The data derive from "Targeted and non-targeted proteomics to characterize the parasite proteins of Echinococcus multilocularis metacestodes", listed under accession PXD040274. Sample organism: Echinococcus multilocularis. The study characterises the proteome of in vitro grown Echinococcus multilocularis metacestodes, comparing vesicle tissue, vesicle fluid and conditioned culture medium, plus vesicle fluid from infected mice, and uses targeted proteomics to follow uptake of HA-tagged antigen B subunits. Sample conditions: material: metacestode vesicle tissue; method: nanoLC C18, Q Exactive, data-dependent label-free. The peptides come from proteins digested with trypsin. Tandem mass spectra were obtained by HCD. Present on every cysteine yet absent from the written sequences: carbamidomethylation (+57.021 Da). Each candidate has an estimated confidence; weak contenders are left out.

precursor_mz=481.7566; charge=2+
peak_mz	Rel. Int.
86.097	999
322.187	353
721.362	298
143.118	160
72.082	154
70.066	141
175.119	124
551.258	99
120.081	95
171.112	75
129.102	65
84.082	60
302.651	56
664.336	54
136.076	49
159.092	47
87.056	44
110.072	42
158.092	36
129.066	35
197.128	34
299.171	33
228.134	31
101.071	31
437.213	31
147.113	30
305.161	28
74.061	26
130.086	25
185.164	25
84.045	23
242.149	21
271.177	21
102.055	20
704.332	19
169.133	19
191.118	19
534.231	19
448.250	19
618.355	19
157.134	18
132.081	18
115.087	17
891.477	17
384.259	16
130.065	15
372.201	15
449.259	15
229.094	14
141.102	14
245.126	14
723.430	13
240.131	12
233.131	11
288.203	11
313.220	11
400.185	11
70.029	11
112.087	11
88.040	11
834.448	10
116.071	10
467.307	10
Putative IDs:
1) AGLGLNDFR - secure, 99%
Molecular formula: C42H67N13O13 | Mass error: +0.5 ppm | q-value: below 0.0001 | Protein match: dihydropyrimidinase (EmuJ_000953200, A0A068YI05) | Organism: Echinococcus multilocularis
Explained peaks:
86.10 Imm-L/I
87.06 Imm-N
88.04 Imm-D
101.07 a2
112.09 Imm-R-17
120.08 Imm-F
129.07 b2
143.12 internal GL-28
158.09 y1-17
171.11 internal GL
175.12 y1
228.13 internal LN
242.15 b3
271.18 a4
299.17 b4
305.16 y2-17
322.19 y2
400.19 internal GLND
437.21 y3
534.23 y4-17
551.26 y4
664.34 y5
704.33 y6-17
721.36 y6
834.45 y7
891.48 y8